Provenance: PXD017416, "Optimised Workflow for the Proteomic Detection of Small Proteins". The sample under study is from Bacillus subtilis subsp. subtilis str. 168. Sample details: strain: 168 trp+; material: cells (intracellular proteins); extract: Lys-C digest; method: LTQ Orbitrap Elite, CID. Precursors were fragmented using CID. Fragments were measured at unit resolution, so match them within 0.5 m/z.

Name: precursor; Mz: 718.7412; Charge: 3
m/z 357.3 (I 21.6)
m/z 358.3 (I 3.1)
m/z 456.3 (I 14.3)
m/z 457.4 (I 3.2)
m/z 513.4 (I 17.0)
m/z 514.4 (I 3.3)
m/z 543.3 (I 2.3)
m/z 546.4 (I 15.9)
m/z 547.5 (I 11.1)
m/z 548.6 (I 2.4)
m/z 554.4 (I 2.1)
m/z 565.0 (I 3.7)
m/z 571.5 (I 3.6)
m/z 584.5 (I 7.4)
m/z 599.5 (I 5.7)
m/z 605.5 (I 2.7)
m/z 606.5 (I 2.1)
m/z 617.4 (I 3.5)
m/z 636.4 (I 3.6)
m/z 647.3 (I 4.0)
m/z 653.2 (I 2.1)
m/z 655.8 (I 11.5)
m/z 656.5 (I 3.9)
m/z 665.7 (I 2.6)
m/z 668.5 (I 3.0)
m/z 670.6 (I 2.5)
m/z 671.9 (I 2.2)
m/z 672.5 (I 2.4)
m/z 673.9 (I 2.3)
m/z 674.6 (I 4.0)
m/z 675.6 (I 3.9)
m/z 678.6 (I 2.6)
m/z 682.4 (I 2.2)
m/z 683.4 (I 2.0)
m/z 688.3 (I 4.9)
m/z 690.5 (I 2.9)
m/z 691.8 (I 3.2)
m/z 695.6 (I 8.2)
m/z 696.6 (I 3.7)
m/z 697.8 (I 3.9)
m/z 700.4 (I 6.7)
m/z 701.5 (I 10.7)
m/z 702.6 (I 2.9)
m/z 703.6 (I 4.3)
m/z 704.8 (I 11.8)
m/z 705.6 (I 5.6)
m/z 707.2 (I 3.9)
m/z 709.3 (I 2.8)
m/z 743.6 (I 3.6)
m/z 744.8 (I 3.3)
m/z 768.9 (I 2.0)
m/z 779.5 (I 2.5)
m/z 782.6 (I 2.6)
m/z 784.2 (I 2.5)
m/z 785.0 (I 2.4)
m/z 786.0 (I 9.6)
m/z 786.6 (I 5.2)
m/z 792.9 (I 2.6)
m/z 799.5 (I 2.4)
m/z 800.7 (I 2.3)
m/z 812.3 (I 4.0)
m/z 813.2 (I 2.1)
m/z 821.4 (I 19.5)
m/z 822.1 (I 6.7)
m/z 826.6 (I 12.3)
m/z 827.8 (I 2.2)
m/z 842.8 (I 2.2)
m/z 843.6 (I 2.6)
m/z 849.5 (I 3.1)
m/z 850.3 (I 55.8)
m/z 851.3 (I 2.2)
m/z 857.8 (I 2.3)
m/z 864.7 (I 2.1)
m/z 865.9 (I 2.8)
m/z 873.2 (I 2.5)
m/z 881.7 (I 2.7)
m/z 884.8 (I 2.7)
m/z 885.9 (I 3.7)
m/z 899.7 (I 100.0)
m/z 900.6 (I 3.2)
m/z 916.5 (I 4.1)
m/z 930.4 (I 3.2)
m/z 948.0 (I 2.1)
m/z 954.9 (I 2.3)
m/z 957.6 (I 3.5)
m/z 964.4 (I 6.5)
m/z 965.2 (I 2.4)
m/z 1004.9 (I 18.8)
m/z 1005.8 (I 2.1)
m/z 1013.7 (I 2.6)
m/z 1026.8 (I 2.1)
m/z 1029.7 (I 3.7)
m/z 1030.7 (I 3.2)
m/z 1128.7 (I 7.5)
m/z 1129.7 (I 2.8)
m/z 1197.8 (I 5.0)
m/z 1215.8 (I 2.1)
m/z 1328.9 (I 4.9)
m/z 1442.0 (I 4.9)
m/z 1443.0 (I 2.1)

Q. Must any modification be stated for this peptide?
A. No modifications to list.

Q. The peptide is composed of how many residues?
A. Its length is 20 residues.

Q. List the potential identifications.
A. LLFENPSDIVSLIEAGVPIK (prob. 99%)

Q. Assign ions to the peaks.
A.
b17 2+: 899.7
b16 2+: 850.3
y3: 357.3
b15 2+: 821.4
b19 2+: 1004.9
y5: 513.4
y4: 456.3
y8: 826.6
b12-H2O 2+: 655.8
b14 2+: 786.0
y7-H2O: 695.6
b10: 1128.7
y6: 584.5
b12: 1328.9
b13: 1442.0
b8: 916.5
y7-H2O 13C: 696.6
b9: 1029.7
b5: 617.4
y5 13C: 514.4
y4 13C: 457.4
y3 13C: 358.3
b10 13C: 1129.7
y8 13C: 827.8
b11: 1215.8
b13 13C: 1443.0
y10: 1026.8

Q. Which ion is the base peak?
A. That peak, m/z 899.7, is b17 2+: the first 17 residues (LLFENPSDIVSLIEAGV), charge 2+.

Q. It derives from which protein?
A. PTS system fructose-specific EIIB component (levE, P26380), residues 82 to 101.